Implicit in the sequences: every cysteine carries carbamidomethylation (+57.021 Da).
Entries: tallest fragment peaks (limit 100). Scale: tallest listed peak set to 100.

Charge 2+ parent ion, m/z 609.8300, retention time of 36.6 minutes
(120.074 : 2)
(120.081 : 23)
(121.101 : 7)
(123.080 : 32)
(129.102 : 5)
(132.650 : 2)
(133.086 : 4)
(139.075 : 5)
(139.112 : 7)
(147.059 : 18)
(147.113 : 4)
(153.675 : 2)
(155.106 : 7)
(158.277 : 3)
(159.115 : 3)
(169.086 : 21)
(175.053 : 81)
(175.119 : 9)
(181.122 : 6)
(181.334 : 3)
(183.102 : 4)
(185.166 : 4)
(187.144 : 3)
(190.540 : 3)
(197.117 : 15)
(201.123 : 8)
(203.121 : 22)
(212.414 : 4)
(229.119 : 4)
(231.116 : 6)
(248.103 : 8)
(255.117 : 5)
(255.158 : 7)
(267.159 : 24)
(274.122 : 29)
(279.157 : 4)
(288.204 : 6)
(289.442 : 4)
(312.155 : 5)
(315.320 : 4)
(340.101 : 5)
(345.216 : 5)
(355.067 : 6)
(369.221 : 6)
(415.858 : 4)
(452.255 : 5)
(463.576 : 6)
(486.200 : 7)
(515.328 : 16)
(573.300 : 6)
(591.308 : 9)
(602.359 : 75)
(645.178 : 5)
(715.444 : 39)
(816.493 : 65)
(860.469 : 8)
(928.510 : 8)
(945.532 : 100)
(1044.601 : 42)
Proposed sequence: [Carbamyl]-MVETLSNLLR
Probability: 99%
Lower-ranked matches: n/a
Modifications: carbamylation on the N-terminus; Mass error: +1.3 ppm; Share of listed intensity explained: 61%; Bond coverage: 8 of 9; Protein: DNA ligase 1 (LIG1, P18858)
Matched peaks: y1 175.119 | y2 288.204 | y4 515.328 | y5 602.359 | y6 715.444 | y7 816.493 | y8 945.532 | y9 1044.601 | b1 175.053 | b2 274.122 | y8-NH3 928.510 | b4-H2O 486.200 | a1 147.059 | int(LS) 201.123 | int(VE) 229.119

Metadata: Sampled organism(s): Homo sapiens. Recorded for this sample: run type: fraction series; strain: HEK293; material: cells; fraction: 04. Proteolysis was carried out with trypsin. Fragmentation: HCD.